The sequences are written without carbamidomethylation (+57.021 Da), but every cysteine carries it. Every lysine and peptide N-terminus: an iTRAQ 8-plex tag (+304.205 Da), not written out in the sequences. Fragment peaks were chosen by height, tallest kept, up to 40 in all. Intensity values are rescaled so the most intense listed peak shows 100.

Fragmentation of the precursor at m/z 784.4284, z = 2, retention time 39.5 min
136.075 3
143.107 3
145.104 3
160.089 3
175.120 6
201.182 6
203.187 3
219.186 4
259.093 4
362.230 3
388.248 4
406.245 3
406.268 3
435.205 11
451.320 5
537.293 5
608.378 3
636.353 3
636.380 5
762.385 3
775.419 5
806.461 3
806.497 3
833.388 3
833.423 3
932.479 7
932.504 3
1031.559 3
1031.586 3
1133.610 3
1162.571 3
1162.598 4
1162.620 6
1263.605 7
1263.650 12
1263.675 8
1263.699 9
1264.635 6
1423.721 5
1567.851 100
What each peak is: 175.120 [y1 +R], 435.205 [y3 +ME], 762.385 [y6 +LVD], 833.423 [y7 +A], 932.479 [y8 +V], 1031.559 [y9 +V], 1162.598 [y10 +M], 406.268 [b1 +T], 537.293 [b2 +M], 636.380 [b3 +V], 806.461 [b5 +VA], 608.378 [a3], 775.419 [precursor-H2O 2+], 1567.851 [precursor]
Assignment: TMVVALVDMER (99%)
Chemical formula: C60[13C]7H118N17[15N]O20S2
Calculated monoisotopic mass: 1566.8416 Da
Precursor mass error: +0.4 ppm
Matched intensity: 58%
Measured neutral mass: 1566.842 Da
Residues whose order the peaks leave open: L6-D8, M9-E10

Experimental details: Sample organism: Arachis hypogaea. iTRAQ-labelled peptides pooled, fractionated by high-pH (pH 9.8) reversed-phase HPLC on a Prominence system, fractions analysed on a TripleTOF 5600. Experimental condition: run type: fraction series; material: shell; extract: high-pH reversed-phase peptide fraction; itraq channels: mixed treatment conditions. The digestion used trypsin. Instrument used: TripleTOF 5600.